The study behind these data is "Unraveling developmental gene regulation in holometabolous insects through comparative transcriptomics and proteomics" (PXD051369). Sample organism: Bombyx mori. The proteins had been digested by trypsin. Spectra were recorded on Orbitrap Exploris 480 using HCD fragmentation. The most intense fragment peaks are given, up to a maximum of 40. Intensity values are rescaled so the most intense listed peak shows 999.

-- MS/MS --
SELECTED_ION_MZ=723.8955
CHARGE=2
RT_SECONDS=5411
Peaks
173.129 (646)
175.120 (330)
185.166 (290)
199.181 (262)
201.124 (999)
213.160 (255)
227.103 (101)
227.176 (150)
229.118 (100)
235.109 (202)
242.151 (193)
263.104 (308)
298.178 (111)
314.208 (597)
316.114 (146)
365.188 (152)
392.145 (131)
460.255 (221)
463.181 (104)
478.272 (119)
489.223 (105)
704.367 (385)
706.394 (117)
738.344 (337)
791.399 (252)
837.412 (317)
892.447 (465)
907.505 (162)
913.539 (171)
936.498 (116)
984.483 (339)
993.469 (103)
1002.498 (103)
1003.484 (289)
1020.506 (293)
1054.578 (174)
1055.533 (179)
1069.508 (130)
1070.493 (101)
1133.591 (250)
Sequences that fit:
  SLLLQTSPELSMK (very strong)
Calculated mass: 1445.7800 Da | Mass error: -2.4 ppm | Intensity explained: 54% | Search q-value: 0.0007 | Neutral mass: 1445.776 Da | Order taken from the database: S1-L2, P8-E9, S11-K13
Ions assigned:
a2: 173.129
int LL-CO: 199.181
b2: 201.124
int PE: 227.103
int LL: 227.176
int LQ: 242.151
b3: 314.208
y3: 365.188
y4: 478.272
y6: 704.367
y7: 791.399
y8: 892.447
y9-H2O: 1002.498
y9-NH3: 1003.484
y9: 1020.506
y10: 1133.591